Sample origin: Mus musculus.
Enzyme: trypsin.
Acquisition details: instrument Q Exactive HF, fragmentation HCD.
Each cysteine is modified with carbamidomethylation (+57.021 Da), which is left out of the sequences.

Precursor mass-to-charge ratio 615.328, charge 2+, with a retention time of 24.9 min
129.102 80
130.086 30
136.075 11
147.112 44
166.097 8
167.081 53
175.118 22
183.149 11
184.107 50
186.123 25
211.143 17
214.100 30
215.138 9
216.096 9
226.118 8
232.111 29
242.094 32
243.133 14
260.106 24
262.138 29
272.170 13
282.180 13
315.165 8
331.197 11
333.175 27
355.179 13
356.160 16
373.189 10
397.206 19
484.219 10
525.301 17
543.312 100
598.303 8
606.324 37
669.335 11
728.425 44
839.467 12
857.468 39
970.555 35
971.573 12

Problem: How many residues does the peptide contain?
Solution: It has 11 residues.

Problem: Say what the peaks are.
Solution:
y1-H2O	129.102
y1-NH3	130.086
y1	147.112
int(PL-CO)	183.149
int(GK)	186.123
int(PL)	211.143
int(LE-CO)	215.138
a2	232.111
b2-H2O	242.094
int(LE)	243.133
b2	260.106
y2	262.138
int(PLA)	282.180
y3-H2O	315.165
y3	333.175
b3-H2O	355.179
b3-NH3	356.160
b3	373.189
int(PLAD)	397.206
b4-H2O	484.219
y5-H2O	525.301
y5	543.312
precursor-H2O++	606.324
b6-H2O	669.335
y7	728.425
y8	857.468
y9	970.555

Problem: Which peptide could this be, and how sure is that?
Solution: QMLEGKPLADK, probability 0.99

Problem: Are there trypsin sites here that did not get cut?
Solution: None present.

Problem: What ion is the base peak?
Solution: That's y5 at m/z 543.312, in other words the last 5 residues (PLADK), charge 1+.

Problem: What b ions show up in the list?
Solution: b2 and b3.